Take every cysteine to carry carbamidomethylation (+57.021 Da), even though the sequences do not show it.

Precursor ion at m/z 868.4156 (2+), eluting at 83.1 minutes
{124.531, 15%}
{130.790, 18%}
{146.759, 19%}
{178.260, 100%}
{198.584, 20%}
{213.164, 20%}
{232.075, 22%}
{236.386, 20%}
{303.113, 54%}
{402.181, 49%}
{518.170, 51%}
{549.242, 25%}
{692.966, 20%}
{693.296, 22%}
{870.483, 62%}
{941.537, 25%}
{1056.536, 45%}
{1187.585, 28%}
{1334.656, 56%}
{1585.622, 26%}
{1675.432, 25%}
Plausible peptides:
1. [Carbamyl]-MGAVFMDAPVSGGVGAAR [possible]
Annotated peaks:
{124.531, 15%} "unassigned"
{130.790, 18%} "unassigned"
{146.759, 19%} "unassigned"
{178.260, 100%} "unassigned"
{198.584, 20%} "unassigned"
{213.164, 20%} "unassigned"
{232.075, 22%} "b2"
{236.386, 20%} "unassigned"
{303.113, 54%} "b3"
{402.181, 49%} "b4"
{518.170, 51%} "unassigned"
{549.242, 25%} "b5"
{692.966, 20%} "unassigned"
{693.296, 22%} "unassigned"
{870.483, 62%} "y10"
{941.537, 25%} "unassigned"
{1056.536, 45%} "y12"
{1187.585, 28%} "y13"
{1334.656, 56%} "y14"
{1585.622, 26%} "unassigned"
{1675.432, 25%} "unassigned"

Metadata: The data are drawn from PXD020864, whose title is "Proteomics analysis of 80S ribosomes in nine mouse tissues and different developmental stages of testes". In terms of species, the sample is from Mus musculus. Sample conditions: material: kidney; time: adult; extract: 80S ribosome (monosome) proteins. enzyme=trypsin. The instrument was Orbitrap Fusion Lumos, and the fragmentation method was HCD.